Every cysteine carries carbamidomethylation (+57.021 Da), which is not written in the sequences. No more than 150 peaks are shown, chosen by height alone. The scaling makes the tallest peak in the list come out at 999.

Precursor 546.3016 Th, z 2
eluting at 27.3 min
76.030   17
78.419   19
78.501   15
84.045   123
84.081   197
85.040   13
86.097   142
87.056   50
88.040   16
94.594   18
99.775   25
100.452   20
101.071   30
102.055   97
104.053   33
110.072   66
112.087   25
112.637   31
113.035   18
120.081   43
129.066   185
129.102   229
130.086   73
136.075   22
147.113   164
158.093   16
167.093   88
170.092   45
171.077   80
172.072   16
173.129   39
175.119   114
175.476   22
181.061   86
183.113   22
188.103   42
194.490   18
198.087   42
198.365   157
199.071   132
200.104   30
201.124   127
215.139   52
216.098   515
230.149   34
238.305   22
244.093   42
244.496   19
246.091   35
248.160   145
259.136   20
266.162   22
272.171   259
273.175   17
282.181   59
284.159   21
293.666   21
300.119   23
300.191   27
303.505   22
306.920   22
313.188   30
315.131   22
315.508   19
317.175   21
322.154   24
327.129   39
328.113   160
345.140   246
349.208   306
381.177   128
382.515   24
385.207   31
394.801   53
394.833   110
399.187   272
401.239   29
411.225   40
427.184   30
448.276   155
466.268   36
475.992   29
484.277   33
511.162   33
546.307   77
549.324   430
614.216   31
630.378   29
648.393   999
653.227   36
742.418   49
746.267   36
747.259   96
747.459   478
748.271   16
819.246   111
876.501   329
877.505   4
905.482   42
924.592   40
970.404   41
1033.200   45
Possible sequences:
1. TNEVVTVTTK, 99%
Elemental formula: C46H82N12O18 | Monoisotopic mass: 1090.5870 Da | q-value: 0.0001 | Protein match: TGc domain-containing protein (A0A5K4F232) | Protein positions: 33-42 | Measured neutral mass: 1090.589 Da
Peaks accounted for:
84.045 → immonium E-H2O
84.081 → immonium K-NH3
87.056 → immonium N
102.055 → immonium E
129.102 → y1-H2O
130.086 → y1-NH3
147.113 → y1
173.129 → internal VT-CO
183.113 → internal VT-H2O
188.103 → a2
198.087 → b2-H2O
199.071 → b2-NH3
201.124 → internal VT
216.098 → b2
230.149 → y2-H2O
244.093 → internal NE
248.160 → y2
266.162 → y5-H2O(2+)
282.181 → internal VVT-H2O
300.191 → internal VVT
327.129 → b3-H2O
328.113 → b3-NH3
345.140 → b3
349.208 → y3
401.239 → internal VTVT
427.184 → b4-NH3
448.276 → y4
549.324 → y5
630.378 → y6-H2O
648.393 → y6
747.459 → y7
876.501 → y8
877.505 → y8+i

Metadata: The sample was prepared from Schistosoma mansoni. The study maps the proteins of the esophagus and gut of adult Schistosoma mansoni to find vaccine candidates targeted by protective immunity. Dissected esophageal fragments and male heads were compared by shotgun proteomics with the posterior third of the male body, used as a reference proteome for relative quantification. Experimental condition: material: esophageal fragment; time: adult, 45 days after mouse infection. The enzyme used for digestion was trypsin.